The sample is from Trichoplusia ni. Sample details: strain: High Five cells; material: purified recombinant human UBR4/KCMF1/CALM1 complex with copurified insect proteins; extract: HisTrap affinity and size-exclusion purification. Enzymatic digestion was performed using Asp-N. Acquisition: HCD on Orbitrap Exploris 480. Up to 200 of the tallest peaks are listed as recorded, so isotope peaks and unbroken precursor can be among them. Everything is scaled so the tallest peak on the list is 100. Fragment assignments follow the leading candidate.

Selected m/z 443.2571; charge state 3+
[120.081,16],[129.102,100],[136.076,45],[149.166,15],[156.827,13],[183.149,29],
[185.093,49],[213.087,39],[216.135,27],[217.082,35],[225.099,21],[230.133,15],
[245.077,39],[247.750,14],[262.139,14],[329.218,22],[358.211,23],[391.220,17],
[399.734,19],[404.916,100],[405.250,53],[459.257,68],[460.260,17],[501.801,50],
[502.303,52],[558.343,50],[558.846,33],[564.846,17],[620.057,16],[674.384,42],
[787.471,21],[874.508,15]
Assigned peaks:
459.257  y4
230.133  y4++
674.384  y6 +SK
787.471  y7 +L
501.801  y9++ +SK
558.343  y10++ +I
404.916  y11+++ +P
213.087  b2 +DP
129.102  y1-H2O
185.093  a2
329.218  int ISK
405.250  y11+++ iso1
460.260  y4 iso1
502.303  y9++ iso1
558.846  y10++ iso1
Putative IDs: {"DPISKLSKPTNK": "90%"}
Mods: none; Monoisotopic mass: 1326.7507 Da; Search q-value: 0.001; Source protein: Transcription initiation factor TFIID subunit 6 (LOC113492730, A0A7E5VCY3); Residues the ladder does not order: S4-K5, S7-K8, P9-K12